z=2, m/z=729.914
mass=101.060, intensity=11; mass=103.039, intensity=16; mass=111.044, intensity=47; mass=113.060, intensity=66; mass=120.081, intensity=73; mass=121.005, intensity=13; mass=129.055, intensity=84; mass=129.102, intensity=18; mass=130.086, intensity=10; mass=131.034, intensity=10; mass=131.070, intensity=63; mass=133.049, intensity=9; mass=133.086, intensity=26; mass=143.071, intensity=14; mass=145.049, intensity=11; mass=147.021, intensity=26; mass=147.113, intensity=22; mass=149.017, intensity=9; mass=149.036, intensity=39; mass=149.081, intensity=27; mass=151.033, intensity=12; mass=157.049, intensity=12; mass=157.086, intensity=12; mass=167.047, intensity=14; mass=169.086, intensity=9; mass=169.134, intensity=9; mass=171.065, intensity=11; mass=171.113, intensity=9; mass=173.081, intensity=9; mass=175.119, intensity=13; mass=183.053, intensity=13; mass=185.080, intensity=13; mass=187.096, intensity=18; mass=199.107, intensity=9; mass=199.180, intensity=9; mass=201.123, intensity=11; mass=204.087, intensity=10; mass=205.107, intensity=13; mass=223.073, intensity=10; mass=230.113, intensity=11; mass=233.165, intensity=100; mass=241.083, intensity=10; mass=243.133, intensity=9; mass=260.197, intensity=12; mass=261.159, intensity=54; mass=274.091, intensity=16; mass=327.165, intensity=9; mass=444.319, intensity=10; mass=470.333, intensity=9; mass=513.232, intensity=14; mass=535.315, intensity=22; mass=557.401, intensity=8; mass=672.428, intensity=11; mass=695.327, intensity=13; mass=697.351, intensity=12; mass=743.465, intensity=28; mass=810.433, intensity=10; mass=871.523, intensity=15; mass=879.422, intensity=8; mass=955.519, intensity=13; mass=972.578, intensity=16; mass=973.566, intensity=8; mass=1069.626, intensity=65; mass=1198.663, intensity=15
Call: FLEPTQADIALLK (near certain)
Elemental formula: C68H111N15O20
Calculated mass: 1457.8130 Da
Explained intensity: 38%
Bond coverage: 10 of 12
Protein's organism: Homo sapiens
Precursor neutral mass: 1457.813 Da
Order not fixed by the main ion series: F1-L2, A10-L11
Identified fragments: 120.081 -> immonium F, 129.102 -> y1-H2O+, 130.086 -> y1-NH3+, 147.113 -> y1+, 233.165 -> a2+, 260.197 -> y2+, 261.159 -> b2+, 327.165 -> int. PTQ, 444.319 -> y4+, 513.232 -> int. PTQAD, 535.315 -> y10++, 557.401 -> y5+, 672.428 -> y6+, 743.465 -> y7+, 871.523 -> y8+, 972.578 -> y9+, 1069.626 -> y10+, 1198.663 -> y11+

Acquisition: Species: Homo sapiens. Conditions of this sample: material: high density lipoprotein (HDL) particles; clinical group: chronic heart failure, NYHA class IIIb; fraction: SCX salt step 50 mM; method: 2D SCX/RP LC-MS/MS, Q Exactive. Fragmentation mode: HCD.